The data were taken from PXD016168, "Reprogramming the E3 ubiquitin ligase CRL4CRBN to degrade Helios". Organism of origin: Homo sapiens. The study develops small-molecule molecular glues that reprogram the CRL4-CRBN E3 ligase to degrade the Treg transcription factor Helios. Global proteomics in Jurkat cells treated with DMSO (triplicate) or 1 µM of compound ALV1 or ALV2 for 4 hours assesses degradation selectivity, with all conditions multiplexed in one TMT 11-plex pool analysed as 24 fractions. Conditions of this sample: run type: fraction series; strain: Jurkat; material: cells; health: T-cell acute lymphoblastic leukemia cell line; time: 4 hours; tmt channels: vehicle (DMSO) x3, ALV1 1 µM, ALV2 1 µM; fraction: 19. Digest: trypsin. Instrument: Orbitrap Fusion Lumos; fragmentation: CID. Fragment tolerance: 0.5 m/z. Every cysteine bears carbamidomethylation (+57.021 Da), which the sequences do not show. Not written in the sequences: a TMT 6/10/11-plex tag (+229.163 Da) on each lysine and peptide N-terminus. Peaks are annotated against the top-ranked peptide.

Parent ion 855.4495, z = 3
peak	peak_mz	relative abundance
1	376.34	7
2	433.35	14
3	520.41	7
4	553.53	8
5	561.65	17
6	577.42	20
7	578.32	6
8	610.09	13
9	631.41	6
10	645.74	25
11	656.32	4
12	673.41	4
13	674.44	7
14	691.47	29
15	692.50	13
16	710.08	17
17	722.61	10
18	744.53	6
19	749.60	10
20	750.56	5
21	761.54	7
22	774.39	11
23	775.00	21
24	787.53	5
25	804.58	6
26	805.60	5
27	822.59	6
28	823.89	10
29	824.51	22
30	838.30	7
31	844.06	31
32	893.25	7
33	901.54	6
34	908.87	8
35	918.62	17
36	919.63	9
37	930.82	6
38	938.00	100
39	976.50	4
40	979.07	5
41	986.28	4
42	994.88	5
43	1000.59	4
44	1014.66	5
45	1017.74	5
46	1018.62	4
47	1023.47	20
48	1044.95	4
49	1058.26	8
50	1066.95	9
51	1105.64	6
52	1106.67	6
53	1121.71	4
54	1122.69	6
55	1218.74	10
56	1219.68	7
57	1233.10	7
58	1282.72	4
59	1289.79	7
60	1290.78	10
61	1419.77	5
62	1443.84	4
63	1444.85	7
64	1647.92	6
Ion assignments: 376.34 = y(1); 433.35 = y(2); 520.41 = y(3); 577.42 = y(4); 691.47 = y(5); 804.58 = y(6); 918.62 = y(7); 1017.74 = y(8); 761.54 = b(5); 976.50 = b(8); 1105.64 = b(9); 1218.74 = b(10); 610.09 = b(10)++; 1289.79 = b(11); 645.74 = b(11)++; 710.08 = b(12)++; 774.39 = b(13)++; 823.89 = b(14)++; 1023.47 = b(18)++; 1066.95 = b(19)++; 673.41 = y(5)-H2O; 787.53 = y(6)-NH3; 901.54 = y(7)-NH3; 1000.59 = y(8)-NH3; 578.32 = y(4) isotope; 692.50 = y(5) isotope; 919.63 = y(7) isotope; 1018.62 = y(8) isotope; 1219.68 = b(10) isotope
Sequences that fit: {"TADMLGSAELAEEVNLNGSGK": "very high"}
Modifications: only the fixed ones
Elemental formula: C102[13C]8H184N26[15N]2O39S
Theoretical neutral mass: 2563.3205 Da
Error: +2.4 ppm
Share of listed intensity explained: 44%
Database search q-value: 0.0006
Source protein: T-complex protein 1 subunit delta (CCT4, P50991)
Location: 352-372
Observed mass: 2563.327 Da
Order not shown by the fragments: T1-L5, G6-A8